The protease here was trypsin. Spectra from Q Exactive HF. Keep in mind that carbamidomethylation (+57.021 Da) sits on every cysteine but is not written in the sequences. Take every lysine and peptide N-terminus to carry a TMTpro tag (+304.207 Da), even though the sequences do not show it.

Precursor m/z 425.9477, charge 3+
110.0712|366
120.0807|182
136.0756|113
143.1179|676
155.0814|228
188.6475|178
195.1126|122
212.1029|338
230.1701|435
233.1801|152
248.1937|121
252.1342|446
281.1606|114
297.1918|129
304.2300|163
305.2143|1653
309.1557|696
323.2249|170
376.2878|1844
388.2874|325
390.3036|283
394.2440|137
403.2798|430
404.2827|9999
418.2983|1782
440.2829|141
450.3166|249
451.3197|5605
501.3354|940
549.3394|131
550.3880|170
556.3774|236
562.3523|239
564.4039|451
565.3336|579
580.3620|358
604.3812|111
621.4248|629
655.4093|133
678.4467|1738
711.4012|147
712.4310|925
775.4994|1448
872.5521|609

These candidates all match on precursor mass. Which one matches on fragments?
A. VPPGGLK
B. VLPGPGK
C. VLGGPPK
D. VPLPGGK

A, that is, VPPGGLK. Series b and y, matched ions: 10 for A, 3 for B, 3 for C and 5 for D.

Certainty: high, 99%
Peaks accounted for:
PG internal	155.08
PP internal	195.11
PGG internal	212.10
PPG internal	252.13
whole tag	305.21
PPGG internal	309.16
a1	376.29
b1	404.28
y1	451.32
b2	501.34
y2	564.40
y3	621.42
b4	655.41
y4	678.45
b5	712.43
y5	775.50
y6	872.55